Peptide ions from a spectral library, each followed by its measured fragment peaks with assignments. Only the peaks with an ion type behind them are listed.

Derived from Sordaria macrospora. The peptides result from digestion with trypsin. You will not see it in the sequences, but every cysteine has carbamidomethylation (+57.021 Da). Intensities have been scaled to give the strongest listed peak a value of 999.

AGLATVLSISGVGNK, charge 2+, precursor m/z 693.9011
129.1025 110 y1-H2O
143.1181 21 int(GL-CO)
147.1126 50 y1
171.1136 32 int(GL)
173.0920 36 int(AT)
173.1287 31 int(TV-CO)
183.1132 20 int(TV-H2O)
201.1232 54 int(TV)
242.1493 463 b3
244.1282 38 y2-NH3
261.1553 71 y2
285.1908 78 a4
301.1495 63 y3-NH3
313.1863 111 b4
318.1767 310 y3
396.2213 199 b5-H2O
414.2314 75 b5
417.2452 68 y4
474.2661 224 y5
495.2925 256 b6-H2O
513.3017 28 b6
561.2979 413 y6
608.3784 42 b7-H2O
674.3820 219 y7
743.4000 31 y8-H2O
761.4142 762 y8
856.4897 24 y9-H2O
857.4702 21 y9-NH3
874.4993 999 y9
973.5648 386 y10
1056.5936 28 y11-H2O
1074.6145 547 y11
1127.6466 45 y12-H2O
1145.6547 196 y12
ID confidence: confident, 99%

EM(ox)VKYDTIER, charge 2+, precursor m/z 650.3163
102.0548 40 a1
136.0753 76 immonium Y
175.1192 164 y1
213.0863 147 b2-CH4SO
217.0820 43 int(DT)
228.1701 95 int(VK)
259.0737 214 b2-H2O
277.0848 270 b2
287.1355 18 y2-NH3
304.1606 13 y2
312.1546 50 b3-CH4SO
358.1421 67 b3-H2O
376.1526 29 b3
417.2450 25 y3
462.7412 133 y7^2
512.2742 73 y8^2
518.2925 314 y4
553.7962 47 y9-CH4SO^2
585.7999 93 y9^2
618.3159 483 precursor-CH4SO^2
633.3203 352 y5
641.3080 374 precursor-H2O^2
796.3817 999 y6
924.4761 545 y7
1023.5482 354 y8
ID confidence: confident, 99%

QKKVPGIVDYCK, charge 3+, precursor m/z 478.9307
101.0704 32 a1
120.0807 35 b2-H2O^2
129.1022 368 y1-H2O
130.0857 97 y1-NH3
133.0429 164 immonium C(cam)
136.0756 228 immonium Y
147.1125 156 y1
155.0810 158 int(PG)
215.1021 68 int(VD)
239.1503 89 b2-H2O
240.1324 53 b2-NH3
268.1631 78 int(PGI)
289.1323 58 y2-H2O
307.1425 420 y2
311.1903 42 b6-NH3^2
324.0990 85 int(YC)
342.6558 67 y5^2
367.2408 242 b3-H2O
378.1641 30 int(VDY)
439.1273 32 int(DYC)
466.3119 82 b4-H2O
467.2963 148 b4-NH3
470.2054 516 y3
473.2542 47 precursor-NH3^3
484.3226 48 b4
585.2330 999 y4
620.3868 75 b6-H2O
621.3755 145 b6-NH3
684.3018 949 y5
733.4663 78 b7-H2O
734.4537 463 b7-NH3
797.3782 74 y6
854.4056 181 y7
947.5653 69 b9-H2O
951.4491 226 y8
ID confidence: confident, 99%